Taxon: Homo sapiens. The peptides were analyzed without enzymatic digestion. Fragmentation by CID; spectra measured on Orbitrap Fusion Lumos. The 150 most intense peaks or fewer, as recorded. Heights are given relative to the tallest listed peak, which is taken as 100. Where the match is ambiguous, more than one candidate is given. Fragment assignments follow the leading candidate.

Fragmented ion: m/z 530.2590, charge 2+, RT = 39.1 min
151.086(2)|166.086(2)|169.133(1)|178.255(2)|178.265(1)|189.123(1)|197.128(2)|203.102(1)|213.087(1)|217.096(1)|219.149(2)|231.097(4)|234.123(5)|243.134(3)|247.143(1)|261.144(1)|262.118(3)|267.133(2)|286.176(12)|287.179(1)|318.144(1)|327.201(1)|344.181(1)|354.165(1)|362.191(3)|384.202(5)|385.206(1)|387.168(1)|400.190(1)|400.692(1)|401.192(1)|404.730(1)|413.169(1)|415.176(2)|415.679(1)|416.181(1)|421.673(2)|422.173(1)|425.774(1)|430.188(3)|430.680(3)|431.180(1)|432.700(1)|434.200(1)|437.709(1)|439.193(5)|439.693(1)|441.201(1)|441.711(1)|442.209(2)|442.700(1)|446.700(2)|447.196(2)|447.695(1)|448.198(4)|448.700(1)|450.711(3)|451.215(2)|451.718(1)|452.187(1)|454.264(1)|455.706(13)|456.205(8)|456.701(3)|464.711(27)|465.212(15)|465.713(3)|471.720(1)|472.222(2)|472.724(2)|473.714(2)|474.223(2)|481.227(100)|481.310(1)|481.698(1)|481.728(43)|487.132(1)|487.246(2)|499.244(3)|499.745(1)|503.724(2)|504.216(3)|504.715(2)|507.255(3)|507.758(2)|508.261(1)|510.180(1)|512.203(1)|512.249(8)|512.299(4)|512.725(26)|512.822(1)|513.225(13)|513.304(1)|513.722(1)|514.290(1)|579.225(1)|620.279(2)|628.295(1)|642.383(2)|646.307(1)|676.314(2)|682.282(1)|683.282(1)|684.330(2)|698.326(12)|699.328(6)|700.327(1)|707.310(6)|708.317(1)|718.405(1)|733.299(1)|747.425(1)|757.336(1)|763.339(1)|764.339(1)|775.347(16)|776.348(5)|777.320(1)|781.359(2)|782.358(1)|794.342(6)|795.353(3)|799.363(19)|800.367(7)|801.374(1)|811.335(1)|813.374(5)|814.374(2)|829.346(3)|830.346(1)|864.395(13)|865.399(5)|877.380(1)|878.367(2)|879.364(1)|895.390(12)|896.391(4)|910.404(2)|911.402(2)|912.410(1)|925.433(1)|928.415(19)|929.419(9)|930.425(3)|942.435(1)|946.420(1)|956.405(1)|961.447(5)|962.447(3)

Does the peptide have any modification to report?
No modification to report.

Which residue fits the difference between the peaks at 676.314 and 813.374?
Spacing 137.060 -> histidine (H), residue mass 137.059.

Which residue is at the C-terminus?
That is leucine or isoleucine (L/I).

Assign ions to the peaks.
b(8)²⁺ = 464.711, b(8) = 928.415, b(8)²⁺ isotope = 465.212, b(8)-H2O²⁺ = 455.706, b(6) = 698.326, b(8) isotope = 929.419, b(8)-H2O²⁺ isotope = 456.205, b(6) isotope = 699.328, y(7) = 813.374, b(3) = 384.202, y(2)-H2O = 243.134, b(8)²⁺ 2nd isotope = 465.713, y(3) = 362.191, b(8) 2nd isotope = 930.425, b(7)-H2O = 781.359, y(7) isotope = 814.374, y(6) = 676.314, a(2) = 219.149, b(8)-H2O isotope = 911.402, b(8)-H2O = 910.404, b(7)-H2O isotope = 782.358, y(2) = 261.144, b(2) = 247.143, y(3)-H2O = 344.181, internal-HQGE = 452.187, b(6) 2nd isotope = 700.327, b(3) isotope = 385.206, b(8)-H2O 2nd isotope = 912.410, b(7)²⁺ = 400.190

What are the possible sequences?
FVHQGETEL (99%)

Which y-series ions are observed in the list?
y2, y3, y6 and y7.

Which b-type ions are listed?
b2, b3, b6, b7 and b8.

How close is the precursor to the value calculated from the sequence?
Error in ppm: +0.2 (calculated m/z 530.2589).

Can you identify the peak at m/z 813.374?
The peak at m/z 813.374 is assigned to y(7), which represents the last 7 residues (HQGETEL), charge 1+.